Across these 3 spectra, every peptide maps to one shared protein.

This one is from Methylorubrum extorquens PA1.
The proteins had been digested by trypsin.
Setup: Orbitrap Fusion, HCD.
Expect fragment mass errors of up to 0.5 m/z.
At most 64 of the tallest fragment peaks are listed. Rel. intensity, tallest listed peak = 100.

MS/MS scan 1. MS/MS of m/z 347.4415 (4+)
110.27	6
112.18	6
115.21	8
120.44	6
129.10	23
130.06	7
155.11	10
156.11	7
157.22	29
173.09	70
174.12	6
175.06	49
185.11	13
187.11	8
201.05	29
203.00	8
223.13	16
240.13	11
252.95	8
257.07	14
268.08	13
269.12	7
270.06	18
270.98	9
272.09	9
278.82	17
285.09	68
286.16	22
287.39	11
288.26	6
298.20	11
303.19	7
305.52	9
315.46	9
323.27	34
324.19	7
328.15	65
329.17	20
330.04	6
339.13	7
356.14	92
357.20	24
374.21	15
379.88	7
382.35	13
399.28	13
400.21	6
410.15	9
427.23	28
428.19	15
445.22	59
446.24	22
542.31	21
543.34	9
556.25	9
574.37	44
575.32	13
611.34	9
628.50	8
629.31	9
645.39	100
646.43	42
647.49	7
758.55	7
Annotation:
129.10: a1
175.06: y1
223.13: y4^2
257.07: a2
268.08: b2-17
285.09: b2
303.19: y2
323.27: y6^2
328.15: a3
339.13: b3-17
356.14: b3
374.21: y3
379.88: y7^2
410.15: b4-17
427.23: b4
445.22: y4
446.24: y4 M+1
542.31: b5
543.34: b5 M+1
556.25: y5-18
574.37: y5
575.32: y5 M+1
629.31: b6
645.39: y6
646.43: y6 M+1
758.55: y7
Interpretation: RQAADSIAEAAKR
ID confidence: 0.99
Also possible: n/a

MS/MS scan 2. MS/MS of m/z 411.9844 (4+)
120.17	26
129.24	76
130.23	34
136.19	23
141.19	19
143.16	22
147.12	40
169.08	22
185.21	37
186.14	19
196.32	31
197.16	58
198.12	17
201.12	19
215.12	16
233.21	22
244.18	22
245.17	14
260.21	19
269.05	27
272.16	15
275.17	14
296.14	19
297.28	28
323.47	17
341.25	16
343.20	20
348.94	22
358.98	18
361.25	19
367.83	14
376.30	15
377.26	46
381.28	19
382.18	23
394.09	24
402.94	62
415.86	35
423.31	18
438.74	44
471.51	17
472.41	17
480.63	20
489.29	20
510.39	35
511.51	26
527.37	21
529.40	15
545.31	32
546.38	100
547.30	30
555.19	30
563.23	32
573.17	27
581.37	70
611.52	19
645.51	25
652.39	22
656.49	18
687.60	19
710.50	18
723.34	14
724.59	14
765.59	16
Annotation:
147.12: y1
275.17: y2
343.20: b3
376.30: y3
415.86: y9^2
480.63: y10^2
489.29: y4
546.38: y5
547.30: y5 M+1
573.17: b5
645.51: y6
Interpretation: KVDETLEGGAVGLTKK
ID confidence: 0.99
Also possible: n/a

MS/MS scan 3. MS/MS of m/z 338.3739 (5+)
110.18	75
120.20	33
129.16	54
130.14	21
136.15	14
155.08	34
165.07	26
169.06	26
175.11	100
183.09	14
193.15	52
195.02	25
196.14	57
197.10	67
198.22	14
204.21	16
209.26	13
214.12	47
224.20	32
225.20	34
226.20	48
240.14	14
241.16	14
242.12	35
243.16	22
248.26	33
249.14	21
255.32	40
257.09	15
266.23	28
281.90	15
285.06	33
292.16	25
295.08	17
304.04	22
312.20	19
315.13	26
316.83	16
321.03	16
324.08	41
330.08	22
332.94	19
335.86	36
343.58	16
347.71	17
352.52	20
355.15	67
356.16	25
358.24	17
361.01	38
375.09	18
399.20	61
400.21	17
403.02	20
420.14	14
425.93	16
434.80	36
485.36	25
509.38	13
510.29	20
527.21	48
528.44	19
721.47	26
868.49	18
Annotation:
110.18: immonium H
120.20: immonium F
175.11: y1
214.12: a2
242.12: b2
295.08: y2-17
312.20: y2
335.86: y8^3
355.15: b3
399.20: y3
400.21: y3 M+1
434.80: y7^2
527.21: y4
721.47: y6
868.49: y7
Interpretation: QLLEAGAHFGHQSHR
ID confidence: 0.99
Also possible: n/a

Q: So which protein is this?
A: Small ribosomal subunit protein uS2 (rpsB, A9W4G3).

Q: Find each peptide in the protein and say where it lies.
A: QLLEAGAHFGHQSHR (9-23), RQAADSIAEAAKR (75-87), KVDETLEGGAVGLTKK (117-132).

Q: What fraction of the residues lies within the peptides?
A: A total of 44 of 355 residues (12%).